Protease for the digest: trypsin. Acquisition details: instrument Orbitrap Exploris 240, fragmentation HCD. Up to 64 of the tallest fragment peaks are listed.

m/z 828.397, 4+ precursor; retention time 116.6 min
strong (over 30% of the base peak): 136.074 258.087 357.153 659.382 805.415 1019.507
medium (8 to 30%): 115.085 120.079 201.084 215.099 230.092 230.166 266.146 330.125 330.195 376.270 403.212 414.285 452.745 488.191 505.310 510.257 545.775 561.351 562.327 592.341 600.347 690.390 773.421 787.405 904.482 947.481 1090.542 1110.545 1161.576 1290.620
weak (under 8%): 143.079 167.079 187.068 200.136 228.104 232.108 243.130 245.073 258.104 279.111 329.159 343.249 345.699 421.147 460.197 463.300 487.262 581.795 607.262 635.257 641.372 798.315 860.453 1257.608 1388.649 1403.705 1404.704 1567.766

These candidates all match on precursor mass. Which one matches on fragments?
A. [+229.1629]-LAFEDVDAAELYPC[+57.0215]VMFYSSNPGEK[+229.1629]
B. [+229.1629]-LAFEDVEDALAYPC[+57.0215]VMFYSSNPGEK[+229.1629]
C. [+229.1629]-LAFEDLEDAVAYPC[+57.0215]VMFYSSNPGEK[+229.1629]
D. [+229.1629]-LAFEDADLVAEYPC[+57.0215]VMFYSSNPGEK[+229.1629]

Choose A, [+229.1629]-LAFEDVDAAELYPC[+57.0215]VMFYSSNPGEK[+229.1629]. b and y ions matched to peaks: 20 for A, 17 for B, 16 for C and 16 for D.

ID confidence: secure, 99%
Ions assigned: 376.270 (y_1), 505.310 (y_2), 562.327 (y_3), 659.382 (y_4), 330.195 (y_4^2), 773.421 (y_5), 860.453 (y_6), 947.481 (y_7), 1110.545 (y_8), 1257.608 (y_9), 1388.649 (y_10), 343.249 (b_1), 414.285 (b_2), 561.351 (b_3), 690.390 (b_4), 805.415 (b_5), 904.482 (b_6), 1019.507 (b_7), 1090.542 (b_8), 1161.576 (b_9), 1290.620 (b_10), 1403.705 (b_11), 641.372 (y_4-H2O), 787.405 (b_5-H2O), 115.085 (internal AA-CO), 143.079 (internal AA), 187.068 (internal DA), 201.084 (internal AE), 215.099 (internal DV), 230.092 (internal PC[+57.0215]-CO), 243.130 (internal EL), 245.073 (internal ED), 258.087 (internal PC[+57.0215]), 258.104 (internal DAA), 279.111 (internal MF), 330.125 (internal DVD), 357.153 (internal PC[+57.0215]V), 421.147 (internal YPC[+57.0215]), 488.191 (internal PC[+57.0215]VM), 635.257 (internal PC[+57.0215]VMF), 798.315 (internal PC[+57.0215]VMFY), 120.079 (immonium F), 136.074 (immonium Y), 230.166 (whole tag), 1404.704 (b_11 isotope)